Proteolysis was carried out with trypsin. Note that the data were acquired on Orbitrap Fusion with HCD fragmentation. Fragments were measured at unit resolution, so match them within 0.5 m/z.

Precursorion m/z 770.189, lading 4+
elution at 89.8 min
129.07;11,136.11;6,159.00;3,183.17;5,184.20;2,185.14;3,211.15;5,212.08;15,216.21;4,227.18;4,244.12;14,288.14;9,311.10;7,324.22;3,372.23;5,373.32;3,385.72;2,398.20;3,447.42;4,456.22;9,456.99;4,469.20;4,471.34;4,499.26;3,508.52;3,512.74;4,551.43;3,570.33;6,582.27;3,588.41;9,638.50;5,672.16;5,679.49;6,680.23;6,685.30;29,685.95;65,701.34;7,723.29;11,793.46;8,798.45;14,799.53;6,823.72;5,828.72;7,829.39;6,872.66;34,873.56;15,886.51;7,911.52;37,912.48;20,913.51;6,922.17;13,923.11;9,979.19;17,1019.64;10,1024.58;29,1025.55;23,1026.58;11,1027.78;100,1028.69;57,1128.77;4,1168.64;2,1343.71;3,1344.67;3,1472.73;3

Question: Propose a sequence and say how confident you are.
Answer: SSVSKVPLLLPNVSALESQIEMGNIVKPK - 99%

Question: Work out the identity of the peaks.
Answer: 244.12 (y2 +PK); 372.23 (y3 +K); 471.34 (y4 +V); 886.51 (y8); 1343.71 (y12); 1472.73 (y13 +E); 793.46 (y14++ +L); 829.39 (y15++ +A); 872.66 (y16++ +S); 922.17 (y17++ +V); 979.19 (y18++ +N); 1027.78 (y19++ +P); 723.29 (y20+++ +L); 588.41 (b6); 685.30 (b7 +P); 798.45 (b8 +L); 456.22 (b9++ +L); 1024.58 (b10 +L); 512.74 (b10++); 129.07 (y1-H2O); 570.33 (b6-H2O); 911.52 (b9 or b18++); 799.53 (b8 13C); 1025.55 (b10 13C)

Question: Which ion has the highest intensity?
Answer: At m/z 1027.78 the ion is y19++, which denotes the last 19 residues (PNVSALESQIEMGNIVKPK), charge 2+.